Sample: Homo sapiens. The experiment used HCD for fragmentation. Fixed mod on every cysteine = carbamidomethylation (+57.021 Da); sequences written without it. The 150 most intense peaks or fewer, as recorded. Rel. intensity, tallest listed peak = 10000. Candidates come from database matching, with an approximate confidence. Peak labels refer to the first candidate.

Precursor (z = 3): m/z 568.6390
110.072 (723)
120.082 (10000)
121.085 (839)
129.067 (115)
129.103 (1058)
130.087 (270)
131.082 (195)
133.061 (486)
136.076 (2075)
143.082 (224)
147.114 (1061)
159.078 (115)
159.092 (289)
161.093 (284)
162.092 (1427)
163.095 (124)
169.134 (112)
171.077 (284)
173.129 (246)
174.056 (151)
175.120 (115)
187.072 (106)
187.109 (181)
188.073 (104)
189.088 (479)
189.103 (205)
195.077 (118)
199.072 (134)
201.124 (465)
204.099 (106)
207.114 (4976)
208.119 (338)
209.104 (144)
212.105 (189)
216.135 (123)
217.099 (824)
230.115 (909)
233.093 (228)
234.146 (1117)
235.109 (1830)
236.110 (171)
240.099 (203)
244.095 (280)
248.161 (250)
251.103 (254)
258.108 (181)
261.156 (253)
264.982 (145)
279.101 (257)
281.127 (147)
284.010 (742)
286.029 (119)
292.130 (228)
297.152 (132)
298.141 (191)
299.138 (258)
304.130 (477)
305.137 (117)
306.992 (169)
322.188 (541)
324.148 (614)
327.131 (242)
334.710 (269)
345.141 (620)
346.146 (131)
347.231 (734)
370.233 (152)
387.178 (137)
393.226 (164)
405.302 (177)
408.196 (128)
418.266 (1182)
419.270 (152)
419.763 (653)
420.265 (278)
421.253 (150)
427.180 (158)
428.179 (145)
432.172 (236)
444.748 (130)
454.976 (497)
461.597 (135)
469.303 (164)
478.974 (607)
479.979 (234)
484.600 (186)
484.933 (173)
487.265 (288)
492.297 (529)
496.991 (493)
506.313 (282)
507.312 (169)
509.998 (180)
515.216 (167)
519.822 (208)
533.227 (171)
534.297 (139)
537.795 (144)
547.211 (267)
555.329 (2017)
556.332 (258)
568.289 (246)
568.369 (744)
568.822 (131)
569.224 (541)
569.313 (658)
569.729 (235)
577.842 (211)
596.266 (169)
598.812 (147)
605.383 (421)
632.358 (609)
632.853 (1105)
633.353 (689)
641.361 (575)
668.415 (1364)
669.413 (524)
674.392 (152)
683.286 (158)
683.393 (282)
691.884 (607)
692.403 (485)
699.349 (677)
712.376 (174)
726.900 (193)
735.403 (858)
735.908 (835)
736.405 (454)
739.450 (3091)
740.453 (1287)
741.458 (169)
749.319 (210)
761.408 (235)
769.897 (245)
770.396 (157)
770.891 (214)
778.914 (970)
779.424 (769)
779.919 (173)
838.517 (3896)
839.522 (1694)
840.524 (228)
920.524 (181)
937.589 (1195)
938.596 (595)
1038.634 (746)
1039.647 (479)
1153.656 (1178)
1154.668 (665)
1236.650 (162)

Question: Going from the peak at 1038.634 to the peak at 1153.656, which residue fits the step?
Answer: The separation is 115.022, consistent with aspartate (D) at residue mass 115.027.

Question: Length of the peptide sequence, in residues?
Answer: 16 residues.

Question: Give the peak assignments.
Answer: 110.07 -> imm. H; 120.08 -> imm. F; 121.09 -> imm. F 13C; 129.10 -> y_1-H2O; 130.09 -> y_1-NH3; 147.11 -> y_1; 161.09 -> internal-ST-CO; 171.08 -> internal-ST-H2O; 189.09 -> internal-ST; 201.12 -> y_4-NH3 2+; 207.11 -> a_2; 208.12 -> a_2 13C; 209.10 -> internal-HA; 212.11 -> internal-TQ-H2O; 216.14 -> y_2-H2O; 217.10 -> b_2-H2O; 230.12 -> internal-TQ; 234.15 -> y_2; 235.11 -> b_2; 236.11 -> b_2 13C; 244.10 -> internal-QD; 304.13 -> b_3-H2O; 305.14 -> b_3-H2O 13C; 322.19 -> internal-ALH; 327.13 -> internal-TQD-H2O; 334.71 -> y_6 2+; 345.14 -> internal-TQD; 346.15 -> internal-TQD 13C; 347.23 -> y_3; 370.23 -> y_7 2+; 393.23 -> internal-ALHA; 418.27 -> y_4; 419.27 -> y_4 13C; 419.76 -> y_8 2+; 420.27 -> y_8 2+ 13C; 432.17 -> internal-STQD; 461.60 -> y_13 3+; 469.30 -> y_9 2+; 519.82 -> y_10 2+; 555.33 -> y_5; 556.33 -> y_5 13C; 632.36 -> y_12-H2O 2+; 632.85 -> y_12-NH3 2+; 633.35 -> y_12-NH3 2+ 13C; 641.36 -> y_12 2+; 668.42 -> y_6; 669.41 -> y_6 13C; 691.88 -> y_13 2+; 726.90 -> y_14-NH3 2+; 735.40 -> y_14 2+; 735.91 -> y_14 2+ 13C; 736.41 -> y_14 2+ 13C2; 739.45 -> y_7; 740.45 -> y_7 13C; 741.46 -> y_7 13C2; 749.32 -> b_7-H2O; 770.89 -> b_15-NH3 2+; 778.91 -> y_15 2+; 838.52 -> y_8; 839.52 -> y_8 13C; 840.52 -> y_8 13C2; 937.59 -> y_9; 938.60 -> y_9 13C; 1038.63 -> y_10; 1153.66 -> y_11; 1154.67 -> y_11 13C

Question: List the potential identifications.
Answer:
1. FSSTQDTVVALHALSK (0.99)